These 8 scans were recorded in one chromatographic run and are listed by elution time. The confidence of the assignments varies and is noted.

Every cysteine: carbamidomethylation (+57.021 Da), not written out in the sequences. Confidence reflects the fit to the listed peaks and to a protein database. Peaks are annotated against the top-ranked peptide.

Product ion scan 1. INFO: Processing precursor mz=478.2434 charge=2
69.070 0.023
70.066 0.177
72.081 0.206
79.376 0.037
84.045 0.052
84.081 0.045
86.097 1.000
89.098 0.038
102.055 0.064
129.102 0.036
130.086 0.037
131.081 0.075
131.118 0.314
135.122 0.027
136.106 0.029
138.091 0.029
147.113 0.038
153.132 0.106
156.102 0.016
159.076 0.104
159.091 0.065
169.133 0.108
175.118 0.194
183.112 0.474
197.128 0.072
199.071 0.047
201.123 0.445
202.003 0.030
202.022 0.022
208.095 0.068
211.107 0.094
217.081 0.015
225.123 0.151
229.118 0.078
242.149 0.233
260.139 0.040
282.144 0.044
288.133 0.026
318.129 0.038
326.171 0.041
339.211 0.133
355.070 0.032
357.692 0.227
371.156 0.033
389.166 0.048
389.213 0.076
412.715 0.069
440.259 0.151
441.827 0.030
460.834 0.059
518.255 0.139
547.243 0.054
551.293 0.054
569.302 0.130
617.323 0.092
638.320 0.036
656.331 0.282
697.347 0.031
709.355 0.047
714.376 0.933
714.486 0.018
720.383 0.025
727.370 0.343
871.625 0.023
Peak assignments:
153.132,y1
339.211,y2
440.259,y3
569.302,y4
656.331,y5
727.370,y6
229.118,b2
135.122,y1-H2O
136.106,y1-NH3
551.293,y4-H2O
638.320,y5-H2O
709.355,y6-H2O
211.107,b2-H2O
282.144,b3-H2O
102.055,a1
201.123,a2
318.129,int(SET)
389.166,int(ASET)
72.081,imm V
84.045,imm E-H2O
159.091,imm W
Best match: EVASETWK(+6)
How sure: firm, 99%
Modified residues: a heavy SILAC label on K8
Calculated monoisotopic mass: 954.4754 Da
Intensity explained: 32%

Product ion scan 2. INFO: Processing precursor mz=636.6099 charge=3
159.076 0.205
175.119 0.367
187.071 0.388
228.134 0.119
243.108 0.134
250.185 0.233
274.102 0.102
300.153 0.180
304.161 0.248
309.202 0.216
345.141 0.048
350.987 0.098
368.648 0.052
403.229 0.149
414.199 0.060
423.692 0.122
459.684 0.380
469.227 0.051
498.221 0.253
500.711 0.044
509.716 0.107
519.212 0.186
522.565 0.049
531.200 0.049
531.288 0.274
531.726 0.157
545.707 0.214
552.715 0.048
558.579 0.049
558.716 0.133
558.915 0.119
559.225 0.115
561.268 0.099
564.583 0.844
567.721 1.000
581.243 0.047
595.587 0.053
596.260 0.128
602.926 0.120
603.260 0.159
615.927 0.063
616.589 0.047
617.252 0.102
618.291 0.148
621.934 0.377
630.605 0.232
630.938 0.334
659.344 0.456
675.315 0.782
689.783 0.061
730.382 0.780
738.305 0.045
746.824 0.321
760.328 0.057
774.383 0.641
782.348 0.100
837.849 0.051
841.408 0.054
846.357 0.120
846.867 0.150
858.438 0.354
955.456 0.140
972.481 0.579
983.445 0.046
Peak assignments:
175.119,y1
561.268,y6
618.291,y7
675.315,y8
774.383,y9
746.824,y16^2
782.348,y17^2
846.357,y19^2
564.583,y19^3
602.926,y20^3
274.102,b3
345.141,b4
689.783,y15-NH3^2
738.305,y16-NH3^2
837.849,y19-NH3^2
630.605,prec-H2O^3
630.938,prec-NH3^3
603.260,y20^3 13C
Best match: TDGAAPNVAPSDVGGGGGTNR, carrying a calcium ion in place of two protons (+37.947 Da) at an undetermined site
How sure: tentative, 40%
Could also be: something unlisted [tentative, 60%]

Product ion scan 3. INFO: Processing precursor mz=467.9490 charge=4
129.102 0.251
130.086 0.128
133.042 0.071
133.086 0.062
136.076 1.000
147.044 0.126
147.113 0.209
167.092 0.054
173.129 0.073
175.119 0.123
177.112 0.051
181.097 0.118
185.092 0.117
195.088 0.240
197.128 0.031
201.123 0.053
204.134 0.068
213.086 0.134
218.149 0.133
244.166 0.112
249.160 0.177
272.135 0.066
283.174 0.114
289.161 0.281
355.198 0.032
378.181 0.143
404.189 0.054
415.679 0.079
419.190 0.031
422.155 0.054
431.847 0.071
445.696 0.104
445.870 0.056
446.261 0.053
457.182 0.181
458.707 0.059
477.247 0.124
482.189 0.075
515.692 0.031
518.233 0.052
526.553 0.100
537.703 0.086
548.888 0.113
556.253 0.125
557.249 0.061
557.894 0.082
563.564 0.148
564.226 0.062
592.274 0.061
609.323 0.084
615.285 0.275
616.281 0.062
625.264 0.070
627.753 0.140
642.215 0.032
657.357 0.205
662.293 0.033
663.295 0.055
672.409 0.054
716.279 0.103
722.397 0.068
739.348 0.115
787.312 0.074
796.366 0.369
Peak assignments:
175.119,y1
289.161,y2
404.189,y3
518.233,y4
615.285,y5
422.155,y10^3
526.553,y13^3
627.753,b10^2
272.135,y2-NH3
136.076,imm Y
Best match: YQLSIHETEDPNDNR with a calcium ion in place of two protons (+37.947 Da); the site is not settled
How sure: good, 90%

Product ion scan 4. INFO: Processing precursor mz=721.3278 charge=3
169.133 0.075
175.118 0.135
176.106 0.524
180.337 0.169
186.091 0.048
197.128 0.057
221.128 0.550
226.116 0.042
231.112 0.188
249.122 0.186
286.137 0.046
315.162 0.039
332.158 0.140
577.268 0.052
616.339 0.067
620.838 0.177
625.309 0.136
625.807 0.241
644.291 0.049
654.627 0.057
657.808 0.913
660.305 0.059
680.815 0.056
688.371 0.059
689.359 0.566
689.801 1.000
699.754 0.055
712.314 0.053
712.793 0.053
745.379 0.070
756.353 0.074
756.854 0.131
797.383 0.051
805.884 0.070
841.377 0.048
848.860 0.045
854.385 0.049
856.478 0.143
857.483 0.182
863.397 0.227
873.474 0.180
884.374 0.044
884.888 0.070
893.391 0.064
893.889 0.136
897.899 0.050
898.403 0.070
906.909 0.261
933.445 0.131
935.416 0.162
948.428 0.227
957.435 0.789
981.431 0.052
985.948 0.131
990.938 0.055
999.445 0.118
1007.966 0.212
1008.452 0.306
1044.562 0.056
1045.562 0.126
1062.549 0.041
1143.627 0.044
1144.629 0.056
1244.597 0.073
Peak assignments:
616.339,y6
745.379,y7
873.474,y8
756.353,y14^2
805.884,y15^2
863.397,y16^2
906.909,y17^2
957.435,y18^2
1007.966,y19^2
249.122,b2
1008.452,b19^2
315.162,y3-NH3
712.314,y13-NH3^2
854.385,y16-H2O^2
897.899,y17-H2O^2
898.403,y17-NH3^2
948.428,y18-H2O^2
231.112,b2-H2O
332.158,b3-H2O
999.445,b19-H2O^2
221.128,a2
286.137,int(DVA)
756.854,y14^2 13C
Best match: FTTSDVAAIETDKEGVQNAK, carrying a calcium ion in place of two protons (+37.947 Da) at an undetermined site
How sure: good, 90%

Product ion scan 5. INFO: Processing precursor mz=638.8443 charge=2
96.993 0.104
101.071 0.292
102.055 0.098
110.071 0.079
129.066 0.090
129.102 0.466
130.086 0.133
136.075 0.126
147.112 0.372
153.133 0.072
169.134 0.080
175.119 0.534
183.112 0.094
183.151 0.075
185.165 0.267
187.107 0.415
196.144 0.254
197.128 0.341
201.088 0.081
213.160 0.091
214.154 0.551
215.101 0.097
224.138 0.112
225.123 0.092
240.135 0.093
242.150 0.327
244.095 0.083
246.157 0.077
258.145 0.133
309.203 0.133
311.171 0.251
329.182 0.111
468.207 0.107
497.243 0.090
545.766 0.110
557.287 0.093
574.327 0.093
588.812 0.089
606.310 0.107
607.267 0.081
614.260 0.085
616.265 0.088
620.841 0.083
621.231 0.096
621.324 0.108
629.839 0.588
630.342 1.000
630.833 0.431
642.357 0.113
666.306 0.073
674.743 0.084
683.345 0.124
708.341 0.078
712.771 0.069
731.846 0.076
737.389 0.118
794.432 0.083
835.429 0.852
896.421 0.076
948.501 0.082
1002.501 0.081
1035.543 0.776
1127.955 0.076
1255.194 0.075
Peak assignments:
147.112,y1
835.429,y7
948.501,y8
1035.543,y9
242.150,b2
329.182,b3
129.102,y1-H2O
130.086,y1-NH3
258.145,y2-NH3
224.138,b2-H2O
225.123,b2-NH3
311.171,b3-H2O
101.071,a1
214.154,a2
629.839,prec-H2O^2
Best match: QLSLPLQEAQK + a sodium ion in place of a proton (+21.982 Da) (site open)
How sure: good, 90%

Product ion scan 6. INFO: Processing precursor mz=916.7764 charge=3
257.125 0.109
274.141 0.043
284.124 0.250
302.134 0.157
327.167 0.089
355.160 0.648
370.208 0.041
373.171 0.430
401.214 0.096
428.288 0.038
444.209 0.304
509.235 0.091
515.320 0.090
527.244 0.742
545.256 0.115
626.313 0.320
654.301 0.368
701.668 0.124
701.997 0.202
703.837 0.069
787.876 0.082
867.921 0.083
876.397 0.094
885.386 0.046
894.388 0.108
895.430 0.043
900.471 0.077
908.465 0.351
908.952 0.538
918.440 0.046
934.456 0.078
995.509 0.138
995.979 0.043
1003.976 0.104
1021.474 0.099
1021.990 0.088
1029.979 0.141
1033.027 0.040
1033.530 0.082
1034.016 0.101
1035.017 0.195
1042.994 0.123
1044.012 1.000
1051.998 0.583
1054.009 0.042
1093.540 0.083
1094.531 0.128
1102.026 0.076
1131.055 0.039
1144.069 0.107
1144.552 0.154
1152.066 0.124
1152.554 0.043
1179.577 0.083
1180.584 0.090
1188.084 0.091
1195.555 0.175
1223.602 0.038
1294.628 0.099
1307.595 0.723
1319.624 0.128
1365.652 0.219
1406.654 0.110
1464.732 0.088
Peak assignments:
401.214,y3
1307.595,y11
654.301,y11^2
1406.654,y12
703.837,y12^2
867.921,y16^2
918.440,y17^2
1054.009,y20-H2O^2
894.388,b9-H2O
Best match: TIGSTYM(ox)AATGLSAVPSQEHAQEPER as its M+1 isotope
How sure: tentative, 60%
Could also be: something unlisted [tentative, 40%]

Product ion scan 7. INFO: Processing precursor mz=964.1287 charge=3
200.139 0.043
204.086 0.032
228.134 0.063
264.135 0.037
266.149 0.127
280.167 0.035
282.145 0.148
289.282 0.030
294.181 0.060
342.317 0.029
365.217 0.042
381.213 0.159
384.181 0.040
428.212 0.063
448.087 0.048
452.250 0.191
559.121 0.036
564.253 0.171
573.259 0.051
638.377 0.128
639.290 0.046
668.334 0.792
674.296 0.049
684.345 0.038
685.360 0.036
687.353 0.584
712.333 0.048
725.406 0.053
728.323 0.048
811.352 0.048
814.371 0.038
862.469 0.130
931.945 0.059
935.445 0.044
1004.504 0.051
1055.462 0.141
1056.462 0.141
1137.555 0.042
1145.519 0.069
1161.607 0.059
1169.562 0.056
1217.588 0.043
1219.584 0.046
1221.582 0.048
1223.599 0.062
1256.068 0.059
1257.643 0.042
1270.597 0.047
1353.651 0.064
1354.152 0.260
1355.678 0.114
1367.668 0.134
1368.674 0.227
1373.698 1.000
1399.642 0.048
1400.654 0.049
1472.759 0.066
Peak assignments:
638.377,y6
725.406,y7
862.469,y8
1161.607,y11
1373.698,y13
687.353,y13^2
1472.759,y14
1353.651,y27^2
282.145,b3
381.213,b4
452.250,b5
728.323,b7
1145.519,b12
1355.678,y13-H2O
1137.555,y23-H2O^2
264.135,b3-H2O
811.352,b8-H2O
294.181,int(PPV)
365.217,int(PPVA)
Best match: SPPVAM(ox)ETASTGMAAVPDALDHSPSSTLK(+6)
How sure: fair, 65%
Could also be: SPPVAMETASTGM(ox)AAVPDALDHSPSSTLK(+6) [speculative, 20%]

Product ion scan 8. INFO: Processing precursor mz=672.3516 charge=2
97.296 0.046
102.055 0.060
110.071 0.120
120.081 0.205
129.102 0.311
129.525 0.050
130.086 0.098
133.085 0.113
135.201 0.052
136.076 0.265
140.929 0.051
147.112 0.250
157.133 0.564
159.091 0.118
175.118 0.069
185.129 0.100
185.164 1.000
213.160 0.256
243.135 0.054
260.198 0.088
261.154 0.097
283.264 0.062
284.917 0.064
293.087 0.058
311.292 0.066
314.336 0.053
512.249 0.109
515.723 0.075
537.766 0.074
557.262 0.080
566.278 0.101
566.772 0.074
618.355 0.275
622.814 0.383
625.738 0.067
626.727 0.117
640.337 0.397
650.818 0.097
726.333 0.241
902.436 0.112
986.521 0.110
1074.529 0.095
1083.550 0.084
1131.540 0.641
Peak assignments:
147.112,y1
261.154,y3
618.355,y6
902.436,y8
1074.529,y10
537.766,y10^2
1131.540,y11
566.278,y11^2
622.814,y12^2
213.160,b2
726.333,b7
1083.550,b10
129.102,y1-H2O
130.086,y1-NH3
557.262,y11-H2O^2
185.164,a2
120.081,imm F
Best match: VLGTAFDPFLGGK with a sodium ion in place of a proton (+21.982 Da); the site is not settled
How sure: good, 90%

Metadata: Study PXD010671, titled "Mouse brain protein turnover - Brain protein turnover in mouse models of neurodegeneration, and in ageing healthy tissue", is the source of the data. Derived from Mus musculus. Conditions of this sample: medium: heavy lysine (13C6-lysine) diet. The digest was prepared with trypsin. Which instrument and fragmentation? Q Exactive and HCD.